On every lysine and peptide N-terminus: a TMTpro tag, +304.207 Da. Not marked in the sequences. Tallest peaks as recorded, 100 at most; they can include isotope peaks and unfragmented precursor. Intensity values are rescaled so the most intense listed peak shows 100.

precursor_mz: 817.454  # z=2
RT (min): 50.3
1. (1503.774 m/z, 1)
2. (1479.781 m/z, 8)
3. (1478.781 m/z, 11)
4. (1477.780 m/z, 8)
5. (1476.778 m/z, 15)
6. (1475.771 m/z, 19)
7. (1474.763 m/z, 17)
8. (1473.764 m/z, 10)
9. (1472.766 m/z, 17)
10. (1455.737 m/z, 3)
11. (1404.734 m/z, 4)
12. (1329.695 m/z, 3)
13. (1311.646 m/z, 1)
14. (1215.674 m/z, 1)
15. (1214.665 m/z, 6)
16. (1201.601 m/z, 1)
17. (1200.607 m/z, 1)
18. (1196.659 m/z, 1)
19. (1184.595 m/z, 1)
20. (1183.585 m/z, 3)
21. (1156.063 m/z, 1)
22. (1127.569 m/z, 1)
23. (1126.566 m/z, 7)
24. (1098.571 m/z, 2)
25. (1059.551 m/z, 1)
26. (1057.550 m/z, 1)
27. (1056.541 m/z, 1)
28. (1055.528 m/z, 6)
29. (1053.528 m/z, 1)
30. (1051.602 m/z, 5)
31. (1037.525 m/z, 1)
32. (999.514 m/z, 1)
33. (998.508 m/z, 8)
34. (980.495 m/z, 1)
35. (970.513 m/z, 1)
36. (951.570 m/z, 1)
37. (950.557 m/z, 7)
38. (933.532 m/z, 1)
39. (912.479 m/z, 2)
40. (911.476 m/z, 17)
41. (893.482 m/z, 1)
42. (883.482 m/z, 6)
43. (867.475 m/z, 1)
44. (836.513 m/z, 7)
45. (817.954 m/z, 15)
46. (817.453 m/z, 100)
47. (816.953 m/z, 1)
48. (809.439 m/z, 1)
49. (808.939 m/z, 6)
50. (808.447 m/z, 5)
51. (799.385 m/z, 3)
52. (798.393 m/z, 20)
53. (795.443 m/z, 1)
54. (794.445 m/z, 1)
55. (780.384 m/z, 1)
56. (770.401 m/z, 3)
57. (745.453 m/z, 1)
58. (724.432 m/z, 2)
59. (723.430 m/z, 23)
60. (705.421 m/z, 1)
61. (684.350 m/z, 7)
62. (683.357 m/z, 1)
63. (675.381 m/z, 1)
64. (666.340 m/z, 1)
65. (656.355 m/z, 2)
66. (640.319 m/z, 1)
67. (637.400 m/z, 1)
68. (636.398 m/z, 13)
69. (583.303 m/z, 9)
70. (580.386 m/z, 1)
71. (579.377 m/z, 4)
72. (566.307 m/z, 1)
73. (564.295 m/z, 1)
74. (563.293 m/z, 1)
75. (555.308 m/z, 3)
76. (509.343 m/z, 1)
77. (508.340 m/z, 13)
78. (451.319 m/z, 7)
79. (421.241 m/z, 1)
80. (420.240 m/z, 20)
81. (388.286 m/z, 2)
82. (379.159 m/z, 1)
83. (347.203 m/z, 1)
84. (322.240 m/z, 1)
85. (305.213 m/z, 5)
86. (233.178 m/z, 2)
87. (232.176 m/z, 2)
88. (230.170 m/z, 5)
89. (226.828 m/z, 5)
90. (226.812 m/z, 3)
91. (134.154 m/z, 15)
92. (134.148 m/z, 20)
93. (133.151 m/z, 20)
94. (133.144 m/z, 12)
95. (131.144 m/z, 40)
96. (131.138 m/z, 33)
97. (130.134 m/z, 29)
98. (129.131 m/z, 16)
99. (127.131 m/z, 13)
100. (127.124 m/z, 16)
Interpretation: DYTNISGAGK
Posterior probability: 0.99
Calculated monoisotopic mass: 1632.8968 Da; Share of listed intensity explained: 77%; Bonds covered: 9 of 9; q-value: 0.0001; Source protein: histidine kinase (cheA, Q6MHS1); Protein positions: 544-553; Species: Bdellovibrio bacteriovorus; Stretches of unproven order: none
Peak assignments: y1 (451.319) | y2 (508.340) | y3 (579.377) | y4 (636.398) | y5 (723.430) | y6 (836.513) | y7 (950.557) | y8 (1051.602) | y9 (1214.665) | b1 (420.240) | b2 (583.303) | b3 (684.350) | b4 (798.393) | b5 (911.476) | b6 (998.508) | b7 (1055.528) | b8 (1126.566) | b9 (1183.585) | y5-H2O (705.421) | y7-NH3 (933.532) | y9-H2O (1196.659) | b3-H2O (666.340) | b4-H2O (780.384) | b6-H2O (980.495) | b7-H2O (1037.525) | a2 (555.308) | a3 (656.355) | a4 (770.401) | a5 (883.482) | a6 (970.513) | a8 (1098.571) | precursor-H2O++ (808.447) | precursor++ (817.453) | internal YTN (379.159) | tag ion (305.213) | reporter ion (127.124) | reporter ion (127.131) | reporter ion (129.131) | reporter ion (130.134) | reporter ion (131.138) | reporter ion (131.144) | reporter ion (133.144) | reporter ion (133.151) | reporter ion (134.148) | reporter ion (134.154) | b1 13C (421.241) | y2 13C (509.343) | y4 13C (637.400) | y5 13C (724.432) | precursor++ 13C (817.954) | b5 13C (912.479) | b6 13C (999.514) | b8 13C (1127.569) | b9 13C (1184.595) | y9 13C (1215.674)

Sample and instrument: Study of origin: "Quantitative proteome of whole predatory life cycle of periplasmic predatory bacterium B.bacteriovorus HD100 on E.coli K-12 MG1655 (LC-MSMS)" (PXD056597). The sample material stems from Bdellovibrio bacteriovorus HD100. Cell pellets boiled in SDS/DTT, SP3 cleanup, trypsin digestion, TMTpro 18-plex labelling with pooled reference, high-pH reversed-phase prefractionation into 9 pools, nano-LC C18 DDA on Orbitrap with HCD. Sample details: strain: HD100 and K-12 MG1655; material: cell pellet; genotype: wild type; medium: Ca/HEPES buffer. Digest: trypsin. Which instrument? Orbitrap Fusion Lumos.